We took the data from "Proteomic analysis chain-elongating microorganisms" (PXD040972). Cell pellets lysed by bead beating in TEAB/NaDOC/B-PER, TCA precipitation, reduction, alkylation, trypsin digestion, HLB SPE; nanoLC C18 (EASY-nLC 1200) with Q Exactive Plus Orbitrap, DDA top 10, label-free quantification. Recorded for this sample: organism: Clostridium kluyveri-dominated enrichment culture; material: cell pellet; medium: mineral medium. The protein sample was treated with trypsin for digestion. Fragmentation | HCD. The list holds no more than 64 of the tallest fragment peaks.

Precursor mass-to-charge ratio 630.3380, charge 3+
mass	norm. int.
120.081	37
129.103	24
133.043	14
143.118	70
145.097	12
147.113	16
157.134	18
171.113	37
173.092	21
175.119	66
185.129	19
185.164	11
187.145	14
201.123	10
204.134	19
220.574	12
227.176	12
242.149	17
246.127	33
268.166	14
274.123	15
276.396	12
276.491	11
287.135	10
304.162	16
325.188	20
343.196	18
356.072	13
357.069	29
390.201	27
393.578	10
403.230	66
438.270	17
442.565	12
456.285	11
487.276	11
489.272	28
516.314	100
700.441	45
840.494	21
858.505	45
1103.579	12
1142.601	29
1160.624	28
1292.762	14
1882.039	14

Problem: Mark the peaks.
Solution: immonium C(cam) 133.043; a2 143.118; AT-28 internal 145.097; LA-28 internal 157.134; b2 171.113; AT internal 173.092; y1 175.119; LA internal 185.129; LI internal 227.176; b3 242.149; LC(+57.02)-28 internal 246.127; LC(+57.02) internal 274.123; y2-17 287.135; y2 304.162; b4-18 325.188; b4 343.196; y3 403.230; b5-18 438.270; b5 456.285; y4 516.314; y6 700.441; y8-18 840.494; y8 858.505; y11 1103.579; y12-18 1142.601; y12 1160.624

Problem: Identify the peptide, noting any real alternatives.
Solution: GLATLC(+57.02)IGGGMGTALIVER (0.99)

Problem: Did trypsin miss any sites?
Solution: No site was missed.